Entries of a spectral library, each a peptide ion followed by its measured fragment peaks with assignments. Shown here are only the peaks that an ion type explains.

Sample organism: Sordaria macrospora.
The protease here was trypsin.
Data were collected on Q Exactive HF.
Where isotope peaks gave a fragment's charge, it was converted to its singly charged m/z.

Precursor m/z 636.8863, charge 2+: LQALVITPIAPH
{101.072, 73} <immonium Q>
{110.072, 112} <immonium H>
{156.077, 277} <y1>
{183.150, 75} <internal PI-CO>
{185.129, 101} <internal AL>
{185.166, 76} <internal LV-CO>
{187.144, 47} <internal IT-CO>
{200.103, 71} <internal QA>
{211.144, 49} <internal PI>
{213.160, 96} <internal LV>
{214.155, 54} <a2>
{215.139, 84} <internal IT>
{225.124, 177} <b2-NH3>
{235.120, 217} <y2-H2O>
{242.150, 751} <b2>
{253.130, 999} <y2>
{282.182, 148} <internal PIA>
{284.196, 216} <internal ALV>
{296.159, 61} <b3-NH3>
{313.187, 827} <b3>
{324.167, 237} <y3>
{326.244, 102} <internal LVI>
{383.231, 74} <internal TPIA>
{397.283, 59} <internal ALVI>
{412.256, 114} <internal QALV>
{426.272, 118} <b4>
{534.305, 517} <y5>
{748.438, 164} <y7>
{847.509, 201} <y8>
{960.586, 77} <y9>
{1031.632, 230} <y10>
Reliability: confident

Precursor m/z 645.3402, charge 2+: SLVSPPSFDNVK
{120.081, 123} <immonium F>
{129.103, 75} <y1-H2O>
{130.087, 34} <y1-NH3>
{147.113, 101} <y1>
{157.098, 73} <internal SP-CO>
{159.113, 39} <internal VS-CO>
{173.129, 491} <a2>
{183.112, 15} <b2-H2O>
{185.093, 62} <internal SP>
{185.166, 19} <internal LV-CO>
{187.108, 143} <internal VS>
{201.124, 527} <b2>
{213.160, 13} <internal LV>
{300.192, 154} <b3>
{360.225, 43} <y3>
{387.223, 50} <b4>
{403.707, 89} <y7^2+>
{475.249, 42} <y4>
{544.238, 54} <internal PPSFD>
{622.317, 13} <y5>
{658.289, 18} <internal PPSFDN>
{709.346, 56} <y6>
{806.406, 310} <y7>
{885.438, 39} <y8-H2O>
{903.459, 999} <y8>
{972.488, 14} <y9-H2O>
{990.492, 326} <y9>
{1089.550, 61} <y10>
Reliability: confident

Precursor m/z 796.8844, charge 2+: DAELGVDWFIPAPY
{120.081, 38} <immonium F>
{136.076, 25} <immonium Y>
{141.102, 13} <internal PA-CO>
{159.076, 43} <a2>
{159.092, 55} <immonium W>
{169.098, 33} <internal PA>
{187.072, 73} <b2>
{279.134, 999} <y2>
{302.114, 41} <internal DW>
{316.114, 97} <b3>
{350.171, 39} <y3>
{385.207, 38} <internal LGVD>
{447.225, 120} <y4>
{449.181, 39} <internal DWF>
{486.220, 34} <b5>
{585.286, 27} <b6>
{886.394, 15} <b8>
{1033.461, 25} <b9>
{1128.536, 11} <b10-H2O>
Reliability: confident

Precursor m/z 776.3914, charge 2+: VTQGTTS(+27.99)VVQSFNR
{173.129, 161} <a2>
{175.119, 66} <y1>
{183.113, 133} <b2-H2O>
{186.088, 62} <internal QG>
{201.124, 93} <b2>
{212.104, 32} <internal TQ-H2O>
{230.114, 120} <internal TQ>
{269.123, 48} <internal TQG-H2O>
{272.136, 20} <y2-NH3>
{287.135, 77} <internal TQG>
{289.161, 64} <y2>
{311.171, 109} <b3-H2O>
{386.203, 60} <b4>
{436.228, 30} <y3>
{506.236, 18} <y4-NH3>
{523.263, 288} <y4>
{603.300, 21} <y11-H2O^2+>
{634.291, 18} <y5-NH3>
{651.322, 434} <y5>
{676.330, 27} <y12^2+>
{717.846, 27} <y13-H2O^2+>
{750.389, 439} <y6>
{849.456, 180} <y7>
{964.487, 438} <y8>
{1065.535, 521} <y9>
{1166.581, 205} <y10>
{1205.588, 87} <y11-H2O>
{1223.601, 999} <y11>
{1333.650, 433} <y12-H2O>
{1334.630, 77} <y12-NH3>
{1351.661, 151} <y12>
Reliability: probable